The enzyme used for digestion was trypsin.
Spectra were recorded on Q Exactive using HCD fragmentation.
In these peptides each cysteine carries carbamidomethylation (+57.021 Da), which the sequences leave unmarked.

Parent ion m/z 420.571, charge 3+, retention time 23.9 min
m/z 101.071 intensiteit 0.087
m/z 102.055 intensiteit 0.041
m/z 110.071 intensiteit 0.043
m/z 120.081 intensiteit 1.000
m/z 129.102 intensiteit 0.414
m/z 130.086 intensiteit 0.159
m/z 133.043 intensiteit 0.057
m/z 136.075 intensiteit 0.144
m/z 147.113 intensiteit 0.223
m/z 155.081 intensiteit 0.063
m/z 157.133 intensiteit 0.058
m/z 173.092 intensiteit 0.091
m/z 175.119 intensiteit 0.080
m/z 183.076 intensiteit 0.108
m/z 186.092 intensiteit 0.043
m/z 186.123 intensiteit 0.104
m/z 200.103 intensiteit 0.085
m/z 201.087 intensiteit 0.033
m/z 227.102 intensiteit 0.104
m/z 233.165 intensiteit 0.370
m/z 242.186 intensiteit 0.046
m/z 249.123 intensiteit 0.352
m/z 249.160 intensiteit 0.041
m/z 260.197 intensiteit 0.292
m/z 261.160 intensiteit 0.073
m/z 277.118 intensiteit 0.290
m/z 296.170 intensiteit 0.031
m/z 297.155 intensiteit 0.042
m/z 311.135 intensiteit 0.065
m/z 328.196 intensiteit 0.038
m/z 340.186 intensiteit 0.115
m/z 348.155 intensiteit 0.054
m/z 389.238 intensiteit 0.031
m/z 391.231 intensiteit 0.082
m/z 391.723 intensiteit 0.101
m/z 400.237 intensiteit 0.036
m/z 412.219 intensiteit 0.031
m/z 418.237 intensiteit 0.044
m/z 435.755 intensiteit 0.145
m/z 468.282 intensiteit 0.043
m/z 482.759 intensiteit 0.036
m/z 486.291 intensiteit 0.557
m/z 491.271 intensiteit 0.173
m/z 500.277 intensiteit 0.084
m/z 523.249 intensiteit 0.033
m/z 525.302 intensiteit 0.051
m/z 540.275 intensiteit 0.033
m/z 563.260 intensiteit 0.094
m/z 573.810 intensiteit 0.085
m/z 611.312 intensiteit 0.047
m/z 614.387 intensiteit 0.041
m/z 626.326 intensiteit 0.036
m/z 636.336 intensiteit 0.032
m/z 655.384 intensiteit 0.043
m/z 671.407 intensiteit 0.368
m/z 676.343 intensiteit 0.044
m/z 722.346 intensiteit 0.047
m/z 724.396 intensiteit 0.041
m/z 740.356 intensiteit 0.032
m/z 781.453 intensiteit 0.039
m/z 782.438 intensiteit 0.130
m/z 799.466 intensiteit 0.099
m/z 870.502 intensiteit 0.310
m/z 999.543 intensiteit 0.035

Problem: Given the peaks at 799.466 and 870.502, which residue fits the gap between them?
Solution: Difference 71.036, in line with alanine (A) (residue mass 71.037).

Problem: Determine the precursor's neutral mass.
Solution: The m/z less the proton mass (1.00728), all multiplied by 3, is 1258.691 Da.

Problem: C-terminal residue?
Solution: Lysine, symbol K.

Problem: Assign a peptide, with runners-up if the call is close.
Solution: LFEAQGKPELK
ID confidence: firm, 99%
Also possible: none found

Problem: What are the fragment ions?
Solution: imm(Q) at 101.071, imm(E) at 102.055, imm(F) at 120.081, y1-H2O at 129.102, y1-NH3 at 130.086, y1 at 147.113, internal EA-CO at 173.092, internal EA-H2O at 183.076, internal GK at 186.123, internal AQ at 200.103, internal EA at 201.087, internal PE at 227.102, a2 at 233.165, y2-H2O at 242.186, internal FE-CO at 249.123, y2 at 260.197, b2 at 261.160, internal FE at 277.118, internal PEL at 340.186, internal FEA at 348.155, y3 at 389.238, y7-H2O++ at 391.231, y7-NH3++ at 391.723, y7++ at 400.237, internal GKPE at 412.219, y8++ at 435.755, y4-H2O at 468.282, y4 at 486.291, y9-H2O++ at 491.271, y9++ at 500.277, y10++ at 573.810, y5 at 614.387, y6 at 671.407, y7-H2O at 781.453, y7-NH3 at 782.438, y7 at 799.466, y8 at 870.502, y9 at 999.543

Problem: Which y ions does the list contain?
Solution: y1, y2, y3, y4, y5, y6, y7, y8, y9 and y10.

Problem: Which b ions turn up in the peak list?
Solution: b2.

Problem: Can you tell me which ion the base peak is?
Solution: What appears at m/z 120.081 is imm(F), namely the immonium ion of phenylalanine.

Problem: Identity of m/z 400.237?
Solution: For m/z 400.237, the assignment is y7++: the last 7 residues (QGKPELK), charge 2+.